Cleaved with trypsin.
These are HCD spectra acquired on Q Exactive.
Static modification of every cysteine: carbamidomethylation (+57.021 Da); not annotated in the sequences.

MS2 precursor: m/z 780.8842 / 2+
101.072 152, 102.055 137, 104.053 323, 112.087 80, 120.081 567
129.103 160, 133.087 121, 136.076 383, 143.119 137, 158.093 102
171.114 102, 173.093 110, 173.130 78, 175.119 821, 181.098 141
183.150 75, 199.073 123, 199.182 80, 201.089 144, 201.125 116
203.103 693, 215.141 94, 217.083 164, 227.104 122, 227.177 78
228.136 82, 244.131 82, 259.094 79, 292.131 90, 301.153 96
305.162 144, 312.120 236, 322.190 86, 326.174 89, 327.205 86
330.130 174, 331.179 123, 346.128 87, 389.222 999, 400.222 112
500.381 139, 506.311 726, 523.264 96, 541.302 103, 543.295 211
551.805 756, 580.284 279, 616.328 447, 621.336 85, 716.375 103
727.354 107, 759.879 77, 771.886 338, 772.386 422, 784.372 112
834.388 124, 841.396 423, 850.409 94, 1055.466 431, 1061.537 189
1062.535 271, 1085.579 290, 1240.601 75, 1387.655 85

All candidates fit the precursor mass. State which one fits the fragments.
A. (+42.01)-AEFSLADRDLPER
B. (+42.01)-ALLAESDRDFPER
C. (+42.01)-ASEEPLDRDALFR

C, namely (+42.01)-ASEEPLDRDALFR. The b and y ions that match come to 1 for A, 1 for B and 10 for C.

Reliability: 0.99
What each peak is: 175.119 y1, 322.190 y2, 506.311 y4, 621.336 y5, 389.222 y6^2+, 551.805 y9^2+, 616.328 y10^2+, 201.089 b2, 330.130 b3, 1055.466 b9, 158.093 y1-NH3, 305.162 y2-NH3, 1085.579 y9-NH3, 543.295 y9-NH3^2+, 312.120 b3-H2O, 173.093 a2, 771.886 p-H2O^2+, 199.073 internal SE-H2O, 217.083 internal SE, 227.104 internal EP, 259.094 internal EE, 326.174 internal PLD, 346.128 internal SEE, 102.055 immonium E, 112.087 immonium R-NH3, 120.081 immonium F, 772.386 p-H2O^2+ isotope